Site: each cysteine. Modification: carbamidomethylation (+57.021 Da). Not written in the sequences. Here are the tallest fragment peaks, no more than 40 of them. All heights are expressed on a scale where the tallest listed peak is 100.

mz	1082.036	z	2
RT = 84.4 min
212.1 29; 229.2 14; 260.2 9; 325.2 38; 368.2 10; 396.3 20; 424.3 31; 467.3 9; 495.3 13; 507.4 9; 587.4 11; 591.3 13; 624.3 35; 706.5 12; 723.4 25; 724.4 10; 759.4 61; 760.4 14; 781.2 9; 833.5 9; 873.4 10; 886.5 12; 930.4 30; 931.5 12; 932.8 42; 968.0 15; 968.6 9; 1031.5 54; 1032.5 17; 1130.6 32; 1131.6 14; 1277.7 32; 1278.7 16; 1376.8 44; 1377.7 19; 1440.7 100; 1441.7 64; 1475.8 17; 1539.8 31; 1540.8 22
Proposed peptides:
  VEAPNLVYM(ox)VTGNPASDEIK (0.99)
Modified residues: oxidation on M9 | Explained intensity: 80% | Observed mass: 2162.057 Da
Fragment ions:
- y13, 1440.7
- y13 M+1, 1441.7
- y7, 759.4
- y10, 1031.5
- a13, 1376.8
- y17(2+), 932.8
- b6, 624.3
- y11, 1130.6
- y12, 1277.7
- y14, 1539.8
- y9, 930.4
- b2-17, 212.1
- b7, 723.4
- y14 M+1, 1540.8
- y10 M+1, 1032.5
- y12 M+1, 1278.7
- y18(2+), 968.0
- y11 M+1, 1131.6
- y7 M+1, 760.4
- b2, 229.2
- y5, 591.3
- b8, 886.5
- b7-17, 706.5
- y9 M+1, 931.5
- y8, 873.4
- b7 M+1, 724.4
- y2, 260.2
- y10-18(2+), 507.4

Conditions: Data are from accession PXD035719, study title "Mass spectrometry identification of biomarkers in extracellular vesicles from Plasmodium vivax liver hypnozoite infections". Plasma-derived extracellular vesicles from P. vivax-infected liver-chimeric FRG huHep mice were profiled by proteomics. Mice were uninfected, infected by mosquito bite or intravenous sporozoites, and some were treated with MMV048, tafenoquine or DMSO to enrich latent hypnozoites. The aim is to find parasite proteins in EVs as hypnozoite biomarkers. Conditions of this sample: material: plasma extracellular vesicles. Proteins were digested with trypsin. Instrument: Orbitrap Fusion Lumos; fragmentation: HCD. Fragments were measured at unit resolution, so match them within 0.5 m/z.